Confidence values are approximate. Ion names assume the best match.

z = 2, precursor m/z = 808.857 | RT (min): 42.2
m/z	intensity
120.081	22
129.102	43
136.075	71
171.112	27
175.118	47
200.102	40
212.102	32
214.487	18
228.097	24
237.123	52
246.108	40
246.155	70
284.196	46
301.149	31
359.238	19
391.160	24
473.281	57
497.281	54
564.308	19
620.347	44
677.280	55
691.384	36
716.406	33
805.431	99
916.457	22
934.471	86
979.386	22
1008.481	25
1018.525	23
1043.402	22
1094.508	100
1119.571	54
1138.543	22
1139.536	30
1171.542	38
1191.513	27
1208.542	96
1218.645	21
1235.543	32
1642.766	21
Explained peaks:
1094.508,y9
805.431,y7
1208.542,y10
934.471,y8
136.075,immonium Y
246.155,y2
473.281,y4
175.118,y1
620.347,y5
246.108,b3
691.384,y6
1191.513,y10-NH3
391.160,b4-H2O
228.097,b3-H2O
120.081,immonium F
916.457,y8-H2O
359.238,y3
Ranked matches:
1. SGTYNC(cam)ENAFNIAR	near certain
PTMs: carbamidomethylation on C6; Theoretical neutral mass: 1615.7049 Da; Matched intensity: 54%; Protein match: Dystrophin-like (LOC116295253, A0A6P8HTY3); Protein positions: 200-213; Neutral mass: 1615.699 Da; Order not fixed by the main ion series: S1-T3

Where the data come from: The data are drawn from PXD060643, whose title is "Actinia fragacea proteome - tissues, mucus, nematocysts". Sample: Actinia fragacea. Experimental condition: material: nematocysts; extract: SDT buffer protein extract, trypsin digest. The proteins were cleaved with trypsin. Run on Q Exactive HF.